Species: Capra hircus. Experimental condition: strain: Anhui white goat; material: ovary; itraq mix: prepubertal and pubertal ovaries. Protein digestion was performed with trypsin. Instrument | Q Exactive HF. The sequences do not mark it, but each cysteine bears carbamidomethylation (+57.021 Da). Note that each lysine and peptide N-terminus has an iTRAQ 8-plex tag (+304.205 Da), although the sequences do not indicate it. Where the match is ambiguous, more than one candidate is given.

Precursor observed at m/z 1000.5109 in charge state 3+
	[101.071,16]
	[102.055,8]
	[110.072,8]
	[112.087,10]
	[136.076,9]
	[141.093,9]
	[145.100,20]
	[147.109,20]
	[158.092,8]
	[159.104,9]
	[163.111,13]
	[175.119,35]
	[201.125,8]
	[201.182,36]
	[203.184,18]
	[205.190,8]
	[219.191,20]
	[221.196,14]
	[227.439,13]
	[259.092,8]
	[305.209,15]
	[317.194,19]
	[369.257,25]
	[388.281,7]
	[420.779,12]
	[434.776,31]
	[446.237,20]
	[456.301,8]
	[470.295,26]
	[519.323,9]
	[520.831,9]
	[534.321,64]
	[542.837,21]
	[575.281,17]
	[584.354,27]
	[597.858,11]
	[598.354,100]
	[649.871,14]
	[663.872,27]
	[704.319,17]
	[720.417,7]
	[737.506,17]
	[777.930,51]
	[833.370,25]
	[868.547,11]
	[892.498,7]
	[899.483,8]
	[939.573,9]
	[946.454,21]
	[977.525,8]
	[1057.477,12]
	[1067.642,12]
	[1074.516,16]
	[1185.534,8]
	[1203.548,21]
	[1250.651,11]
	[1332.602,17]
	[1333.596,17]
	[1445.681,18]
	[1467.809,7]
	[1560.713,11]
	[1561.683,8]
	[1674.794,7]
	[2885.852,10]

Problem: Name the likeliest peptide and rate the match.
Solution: KMAQQMLDLEEQLEEEEAAR
Probability: 0.99

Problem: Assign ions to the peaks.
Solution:
ion	m/z
y1	175.119
y3	317.194
y4	446.237
y5	575.281
y6	704.319
y7	833.370
y8	946.454
y9	1074.516
y10	1203.548
y11	1332.602
y12	1445.681
y13	1560.713
b1	737.506
b1^2	369.257
b2	868.547
b2^2	434.776
b3	939.573
b3^2	470.295
b4	1067.642
b4^2	534.321
b5^2	598.354
b6^2	663.872
b7^2	720.417
b8^2	777.930
y1-NH3	158.092
y9-NH3	1057.477
y10-H2O	1185.534
int EE	259.092
immonium Q	101.071
immonium E	102.055
immonium R-NH3	112.087
intact tag	305.209
y11 isotope	1333.596

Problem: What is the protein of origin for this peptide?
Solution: Myosin-11 (MYH11, A0A452E5B5), residues 947 to 966 (not unique: other genes encoding it, 1).

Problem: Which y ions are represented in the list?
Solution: y1, y3, y4, y5, y6, y7, y8, y9, y10, y11, y12 and y13.

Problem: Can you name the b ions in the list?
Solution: b1, b2, b3, b4, b5, b6, b7 and b8.